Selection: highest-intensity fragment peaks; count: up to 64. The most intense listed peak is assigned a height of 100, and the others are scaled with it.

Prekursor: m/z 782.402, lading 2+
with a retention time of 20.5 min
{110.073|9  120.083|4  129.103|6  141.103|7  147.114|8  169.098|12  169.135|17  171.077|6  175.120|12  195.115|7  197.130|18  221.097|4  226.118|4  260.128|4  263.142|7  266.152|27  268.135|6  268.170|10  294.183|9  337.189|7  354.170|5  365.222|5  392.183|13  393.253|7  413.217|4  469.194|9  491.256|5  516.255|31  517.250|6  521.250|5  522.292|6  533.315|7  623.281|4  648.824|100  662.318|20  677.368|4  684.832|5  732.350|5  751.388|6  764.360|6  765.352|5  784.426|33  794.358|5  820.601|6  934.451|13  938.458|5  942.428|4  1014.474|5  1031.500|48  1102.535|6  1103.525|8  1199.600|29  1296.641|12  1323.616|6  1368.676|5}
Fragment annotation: 175.120 [y(1)+], 934.451 [y(8)+], 1031.500 [y(9)+], 516.255 [y(9)++], 1102.535 [y(10)+], 1199.600 [y(11)+], 1296.641 [y(12)+], 648.824 [y(12)++], 197.130 [b(2)+], 268.170 [b(3)+], 365.222 [b(4)+], 533.315 [b(6)+], 732.350 [y(6)-H2O+], 1014.474 [y(9)-NH3+], 169.135 [a(2)+], 141.103 [internal AP-CO], 169.098 [internal AP], 195.115 [internal PP], 266.152 [internal APP], 337.189 [internal APPA]
Top hit: PVAPPAPPSSSQLC[Carbamidomethyl]R
Estimated confidence: 99%
PTMs: carbamidomethylation on C14
Calculated mass: 1562.7875 Da
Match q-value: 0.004
Stretches of unproven order: P1-V2, P8-C14

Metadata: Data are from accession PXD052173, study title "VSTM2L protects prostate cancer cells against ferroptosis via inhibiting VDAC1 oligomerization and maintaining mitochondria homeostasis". The sample under study is from Homo sapiens. Digestion protease: trypsin. The mass spectrometer used was Q Exactive HF, with HCD as the fragmentation method.